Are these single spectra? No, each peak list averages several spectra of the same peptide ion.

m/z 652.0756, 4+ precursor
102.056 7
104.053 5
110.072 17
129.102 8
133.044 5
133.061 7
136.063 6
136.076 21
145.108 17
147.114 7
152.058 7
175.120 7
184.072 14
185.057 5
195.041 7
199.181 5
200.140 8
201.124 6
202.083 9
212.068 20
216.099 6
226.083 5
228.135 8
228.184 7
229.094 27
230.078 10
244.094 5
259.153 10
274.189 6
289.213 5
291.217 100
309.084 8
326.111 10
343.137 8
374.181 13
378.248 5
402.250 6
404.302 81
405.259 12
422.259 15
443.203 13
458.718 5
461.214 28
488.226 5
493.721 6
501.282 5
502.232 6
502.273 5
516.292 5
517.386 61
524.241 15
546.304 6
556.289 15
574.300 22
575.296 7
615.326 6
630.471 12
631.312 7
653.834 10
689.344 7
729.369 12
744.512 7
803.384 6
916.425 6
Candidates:
#1 [iTRAQ4plex]-NDSINNNSSSNNNNNNNIILK[iTRAQ4plex]	confident
Mods: an iTRAQ 4-plex tag on the N-terminus and an iTRAQ 4-plex tag on K21
Matched intensity: 60%
Bonds covered: 10 of 20
Stretches of unproven order: S8-N16
Peak assignments:
291.217,y1
404.302,y2
517.386,y3
461.214,b3
229.094,int(NN)
574.300,b4
145.108,intact tag
556.289,b4-H2O
184.072,int(NS-H2O)
443.203,b3-H2O
374.181,b2
630.471,y4
259.153,b1
202.083,int(NS)
200.140,int(IN-CO)
343.137,int(NNN)
228.135,int(IN)
575.296,b4 13C
744.512,y5
916.425,b7
274.189,y1-NH3
201.124,int(SI)
546.304,a4

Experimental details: In terms of species, the sample is from Plasmodium falciparum. Fragment ions were generated by HCD.